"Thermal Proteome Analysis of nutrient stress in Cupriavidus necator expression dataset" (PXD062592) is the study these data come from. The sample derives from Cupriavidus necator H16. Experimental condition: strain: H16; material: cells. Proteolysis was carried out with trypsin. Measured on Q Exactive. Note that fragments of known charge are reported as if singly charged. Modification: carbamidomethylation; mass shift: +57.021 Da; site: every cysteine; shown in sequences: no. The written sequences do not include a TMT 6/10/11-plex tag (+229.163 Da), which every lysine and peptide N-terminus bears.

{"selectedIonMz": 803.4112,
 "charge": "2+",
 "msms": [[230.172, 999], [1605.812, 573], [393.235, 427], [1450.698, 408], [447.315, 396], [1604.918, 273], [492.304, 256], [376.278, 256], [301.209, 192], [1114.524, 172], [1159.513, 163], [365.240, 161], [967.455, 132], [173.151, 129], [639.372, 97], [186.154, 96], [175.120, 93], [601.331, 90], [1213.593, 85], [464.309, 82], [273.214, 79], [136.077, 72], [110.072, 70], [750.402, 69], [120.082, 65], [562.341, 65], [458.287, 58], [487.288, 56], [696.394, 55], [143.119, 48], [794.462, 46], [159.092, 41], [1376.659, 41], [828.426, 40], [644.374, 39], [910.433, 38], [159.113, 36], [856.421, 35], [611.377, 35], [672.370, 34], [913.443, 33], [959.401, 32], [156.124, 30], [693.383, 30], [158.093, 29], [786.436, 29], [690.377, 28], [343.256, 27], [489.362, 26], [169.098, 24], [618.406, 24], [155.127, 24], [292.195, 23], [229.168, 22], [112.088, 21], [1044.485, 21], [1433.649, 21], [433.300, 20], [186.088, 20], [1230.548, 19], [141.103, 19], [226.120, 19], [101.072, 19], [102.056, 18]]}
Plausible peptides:
  YVFGCGMDAK, probability 99%
Modified residues: only the fixed ones
Chemical formula: C66[13C]8H114N14[15N]2O19S2
Error: -1.1 ppm
Explained intensity: 65%
Cleavages seen: 9 of 9
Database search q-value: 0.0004
Taxon: Cupriavidus necator
Fragment assignments: 120.082 is immonium F; 136.077 is immonium Y; 230.172 is tag ion; 365.240 is a1; 376.278 is y1; 393.235 is b1; 447.315 is y2; 464.309 is a2; 492.304 is b2; 562.341 is y3; 611.377 is a3; 639.372 is b3; 693.383 is y4; 696.394 is b4; 750.402 is y5; 828.426 is a5; 856.421 is b5; 910.433 is y6; 913.443 is b6; 967.455 is y7; 1044.485 is b7; 1114.524 is y8; 1159.513 is b8; 1213.593 is y9; 1230.548 is b9; 1605.812 is precursor